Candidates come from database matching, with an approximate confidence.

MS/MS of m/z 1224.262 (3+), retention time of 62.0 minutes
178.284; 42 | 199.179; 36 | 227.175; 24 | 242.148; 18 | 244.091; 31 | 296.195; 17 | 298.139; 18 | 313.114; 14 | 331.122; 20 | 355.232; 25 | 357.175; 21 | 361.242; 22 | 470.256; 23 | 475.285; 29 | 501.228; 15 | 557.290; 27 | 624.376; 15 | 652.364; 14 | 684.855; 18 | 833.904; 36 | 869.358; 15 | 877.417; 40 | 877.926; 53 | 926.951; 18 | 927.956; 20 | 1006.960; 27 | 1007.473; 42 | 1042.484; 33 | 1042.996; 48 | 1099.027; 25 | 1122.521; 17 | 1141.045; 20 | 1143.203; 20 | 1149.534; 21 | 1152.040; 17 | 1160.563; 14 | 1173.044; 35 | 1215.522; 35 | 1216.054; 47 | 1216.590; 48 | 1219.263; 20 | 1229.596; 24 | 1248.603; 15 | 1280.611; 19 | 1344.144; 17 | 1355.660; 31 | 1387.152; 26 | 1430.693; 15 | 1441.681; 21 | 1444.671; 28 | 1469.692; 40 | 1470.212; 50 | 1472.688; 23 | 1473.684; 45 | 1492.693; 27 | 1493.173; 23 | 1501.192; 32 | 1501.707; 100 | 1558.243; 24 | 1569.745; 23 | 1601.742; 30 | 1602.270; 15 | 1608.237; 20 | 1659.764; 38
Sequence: LLQDSLGGNSQTIM[+15.9949]IAC[+57.0215]VSPSDRDFMETLNTLK [very strong]
Modified residues: oxidation on M14 and carbamidomethylation on C17
Chemical formula: C154H256N42O55S3
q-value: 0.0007
Precursor neutral mass: 3669.764 Da
Residues whose order the peaks leave open: G8-N9, S10-M14, S21-L29, T31-K33
Assignments: 199.179 is a2; 227.175 is b2; 313.114 is int QDS-H2O; 331.122 is int QDS; 355.232 is b3; 357.175 is int LQD; 361.242 is y3; 470.256 is b4; 475.285 is y4; 557.290 is b5; 652.364 is b6-H2O; 833.904 is y14^2+; 877.417 is y15^2+; 877.926 is y15^2+ 13C; 926.951 is y16^2+; 1006.960 is y17^2+; 1042.484 is y18^2+; 1099.027 is y19^2+; 1387.152 is y24^2+; 1472.688 is y26^2+; 1492.693 is y27-NH3^2+; 1501.192 is y27^2+; 1569.745 is y13

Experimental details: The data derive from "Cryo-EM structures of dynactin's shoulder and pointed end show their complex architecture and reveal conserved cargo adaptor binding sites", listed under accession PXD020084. Biological source: Homo sapiens. Sample details: run type: fraction series; material: purified dynactin complex from brain; treatment: BS3 crosslinking; dose: 1.5 mM BS3; time: 2 hours crosslinking at 4 °C; extract: peptide size exclusion crosslink enrichment; fraction: SEC fraction 9. The peptides come from proteins digested with trypsin. The experiment used Orbitrap Fusion Lumos as its mass spectrometer.